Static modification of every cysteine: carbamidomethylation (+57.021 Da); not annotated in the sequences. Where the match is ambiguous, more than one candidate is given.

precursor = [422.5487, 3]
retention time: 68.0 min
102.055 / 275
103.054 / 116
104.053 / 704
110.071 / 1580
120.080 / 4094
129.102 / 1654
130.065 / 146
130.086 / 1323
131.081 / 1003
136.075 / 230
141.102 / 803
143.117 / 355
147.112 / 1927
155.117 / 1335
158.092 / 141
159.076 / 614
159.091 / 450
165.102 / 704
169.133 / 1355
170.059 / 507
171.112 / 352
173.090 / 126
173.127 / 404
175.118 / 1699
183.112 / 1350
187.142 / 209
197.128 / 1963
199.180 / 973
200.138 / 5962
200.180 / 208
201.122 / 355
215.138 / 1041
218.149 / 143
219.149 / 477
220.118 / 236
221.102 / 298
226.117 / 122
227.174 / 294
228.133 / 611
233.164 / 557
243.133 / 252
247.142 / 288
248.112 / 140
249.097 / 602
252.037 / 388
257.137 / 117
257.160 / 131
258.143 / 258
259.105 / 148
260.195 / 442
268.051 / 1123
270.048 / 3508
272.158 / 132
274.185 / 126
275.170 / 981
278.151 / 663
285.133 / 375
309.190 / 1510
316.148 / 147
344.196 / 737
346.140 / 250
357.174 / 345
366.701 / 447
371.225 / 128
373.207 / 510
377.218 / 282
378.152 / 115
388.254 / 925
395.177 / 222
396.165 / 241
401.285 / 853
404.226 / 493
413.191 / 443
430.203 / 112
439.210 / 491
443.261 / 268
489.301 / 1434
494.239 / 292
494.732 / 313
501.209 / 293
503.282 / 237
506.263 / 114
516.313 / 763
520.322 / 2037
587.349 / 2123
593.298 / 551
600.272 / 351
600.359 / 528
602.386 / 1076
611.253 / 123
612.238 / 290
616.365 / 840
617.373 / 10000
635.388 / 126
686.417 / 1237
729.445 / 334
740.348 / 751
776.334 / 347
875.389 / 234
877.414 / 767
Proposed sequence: LFQHFSEVMK
Match probability: 0.99
Molecular formula: C59H88N14O15S
Calculated mass: 1264.6274 Da
Precursor error: -2.5 ppm
Matched intensity: 21%
Bonds covered: 7 of 9
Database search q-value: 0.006
Protein: COL6A (MEDL_61672, A0A8S3UXN4)
Species: Mytilus edulis
Labelled peaks: 120.080 is immonium F; 147.112 is y1; 129.102 is y1-H2O; 110.071 is immonium H; 130.086 is y1-NH3; 877.414 is y7; 740.348 is y6; 104.053 is immonium M; 278.151 is y2; 233.164 is a2; 593.298 is y5; 439.210 is y7++; 494.732 is y8-NH3++; 494.239 is y8-H2O++; 377.218 is y3; 102.055 is immonium E; 506.263 is y4; 430.203 is y7-H2O++

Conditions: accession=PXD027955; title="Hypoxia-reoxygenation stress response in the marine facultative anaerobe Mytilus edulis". Species sampled: Mytilus edulis. Sample details: material: digestive gland mitochondria; extract: phosphoprotein enrichment; treatment: normoxic control. The enzyme used for digestion was trypsin. For these measurements the instrument was Q Exactive.